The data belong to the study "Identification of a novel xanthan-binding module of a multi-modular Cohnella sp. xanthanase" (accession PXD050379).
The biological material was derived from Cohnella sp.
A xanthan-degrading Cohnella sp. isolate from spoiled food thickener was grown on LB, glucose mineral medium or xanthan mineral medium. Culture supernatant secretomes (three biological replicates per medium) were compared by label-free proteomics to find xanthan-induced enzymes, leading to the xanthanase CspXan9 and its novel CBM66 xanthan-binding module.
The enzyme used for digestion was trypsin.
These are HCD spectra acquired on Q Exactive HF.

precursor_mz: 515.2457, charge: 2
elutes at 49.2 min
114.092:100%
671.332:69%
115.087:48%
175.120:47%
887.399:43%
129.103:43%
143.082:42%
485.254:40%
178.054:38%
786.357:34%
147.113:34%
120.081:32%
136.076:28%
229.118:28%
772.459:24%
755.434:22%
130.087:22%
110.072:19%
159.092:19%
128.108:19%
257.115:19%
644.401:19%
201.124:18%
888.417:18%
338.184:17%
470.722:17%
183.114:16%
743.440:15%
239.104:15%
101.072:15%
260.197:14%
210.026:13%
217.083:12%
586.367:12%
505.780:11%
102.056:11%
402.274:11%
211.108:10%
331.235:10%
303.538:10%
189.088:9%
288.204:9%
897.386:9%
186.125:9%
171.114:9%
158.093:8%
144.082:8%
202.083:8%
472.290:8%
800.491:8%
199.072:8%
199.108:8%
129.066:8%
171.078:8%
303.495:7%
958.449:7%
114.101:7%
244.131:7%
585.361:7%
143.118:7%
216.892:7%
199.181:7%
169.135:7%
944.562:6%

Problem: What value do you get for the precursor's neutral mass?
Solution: From (m/z − 1.00728) × 2 we get 1028.477 Da.

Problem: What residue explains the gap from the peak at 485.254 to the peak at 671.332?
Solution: Gap: 186.078 | Match: tryptophan (W) | Residue mass: 186.079

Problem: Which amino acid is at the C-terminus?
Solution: Arginine (R)

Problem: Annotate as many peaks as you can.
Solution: 115.087 = a2, 120.081 = Imm-F, 136.076 = Imm-Y, 143.082 = b2, 158.093 = y1-17, 159.092 = Imm-W, 175.120 = y1, 244.131 = b3, 338.184 = y2, 470.722 = y7-18^2, 485.254 = y3, 671.332 = y4, 786.357 = y5, 887.399 = y6, 958.449 = y7

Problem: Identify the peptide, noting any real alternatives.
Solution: AATDWFYR [99%]

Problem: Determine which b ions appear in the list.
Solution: b2 and b3.

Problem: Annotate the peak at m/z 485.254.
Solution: m/z 485.254 is labelled y3, which refers to the last 3 residues (FYR), charge 1+.

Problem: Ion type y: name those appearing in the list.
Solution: y1, y2, y3, y4, y5, y6 and y7.

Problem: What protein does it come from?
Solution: Galactose-1-phosphate uridylyltransferase (galT, A0ABT6TL30, Cohnella hashimotonis), residues 118 to 125.